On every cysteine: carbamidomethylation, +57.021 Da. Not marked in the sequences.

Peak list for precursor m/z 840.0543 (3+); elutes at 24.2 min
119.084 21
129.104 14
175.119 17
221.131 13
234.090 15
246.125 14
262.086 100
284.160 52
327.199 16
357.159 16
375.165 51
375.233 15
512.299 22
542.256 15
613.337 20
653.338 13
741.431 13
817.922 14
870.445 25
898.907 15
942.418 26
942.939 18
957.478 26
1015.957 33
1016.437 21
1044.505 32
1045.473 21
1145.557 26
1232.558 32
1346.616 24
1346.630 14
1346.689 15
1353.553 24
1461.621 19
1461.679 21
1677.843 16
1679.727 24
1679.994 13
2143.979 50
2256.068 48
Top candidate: TCIIFSSTFDNSTSSEQTHSLR - confident, 99%
Mods: only the fixed ones; Monoisotopic mass: 2517.1442 Da; Mass error: -1.2 ppm; Matched intensity: 53%
Fragment annotation: {"y1": 175.12, "y3": 375.23, "y4": 512.30, "y5": 613.34, "y7": 870.45, "y8": 957.48, "y9": 1044.51, "y10": 1145.56, "y12": 1346.63, "y13": 1461.68, "y16++": 898.91, "y17++": 942.42, "y18++": 1015.96, "y19": 2143.98, "b2": 262.09, "b3": 375.17, "b3-H2O": 357.16, "a2": 234.09}

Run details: Taxon: Taenia hydatigena. The proteins underwent trypsin digestion. Acquisition was done on TripleTOF 5600.